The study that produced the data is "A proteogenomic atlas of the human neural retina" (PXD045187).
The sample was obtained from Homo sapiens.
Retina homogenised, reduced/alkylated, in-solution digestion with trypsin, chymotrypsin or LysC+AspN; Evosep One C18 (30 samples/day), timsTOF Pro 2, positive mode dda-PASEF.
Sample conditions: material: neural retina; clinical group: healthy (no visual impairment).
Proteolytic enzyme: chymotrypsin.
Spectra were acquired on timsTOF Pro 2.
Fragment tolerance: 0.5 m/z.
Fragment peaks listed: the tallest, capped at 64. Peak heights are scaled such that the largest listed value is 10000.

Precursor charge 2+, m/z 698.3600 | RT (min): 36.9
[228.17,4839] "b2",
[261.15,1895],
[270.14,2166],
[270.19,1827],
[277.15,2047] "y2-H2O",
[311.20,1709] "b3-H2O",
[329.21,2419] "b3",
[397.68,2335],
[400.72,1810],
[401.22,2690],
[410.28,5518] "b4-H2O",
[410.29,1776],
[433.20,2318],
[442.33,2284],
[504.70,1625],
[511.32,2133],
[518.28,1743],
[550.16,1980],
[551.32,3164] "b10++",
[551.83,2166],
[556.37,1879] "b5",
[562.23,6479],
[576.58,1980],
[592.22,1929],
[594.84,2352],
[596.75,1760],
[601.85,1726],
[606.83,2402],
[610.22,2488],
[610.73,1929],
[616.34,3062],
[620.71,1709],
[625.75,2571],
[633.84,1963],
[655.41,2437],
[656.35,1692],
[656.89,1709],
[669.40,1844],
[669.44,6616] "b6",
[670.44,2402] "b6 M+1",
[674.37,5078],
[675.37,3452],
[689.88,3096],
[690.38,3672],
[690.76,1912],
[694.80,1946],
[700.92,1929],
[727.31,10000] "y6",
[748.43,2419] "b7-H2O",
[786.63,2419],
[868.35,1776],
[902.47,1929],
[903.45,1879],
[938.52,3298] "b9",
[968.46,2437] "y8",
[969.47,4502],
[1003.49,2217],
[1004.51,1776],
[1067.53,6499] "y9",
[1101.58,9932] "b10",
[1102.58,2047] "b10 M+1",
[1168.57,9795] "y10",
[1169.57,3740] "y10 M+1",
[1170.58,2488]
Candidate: NLTVKLPDGYEF (99%)
Molecular formula: C65H98N14O20
Theoretical neutral mass: 1394.7082 Da
Mass error: -2.0 ppm
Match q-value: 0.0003
From protein: Galectin-1 (LGALS1, P09382)
Location: 96-107
Organism: Homo sapiens
Neutral mass: 1394.705 Da
Cleavage: one end was not made by the enzyme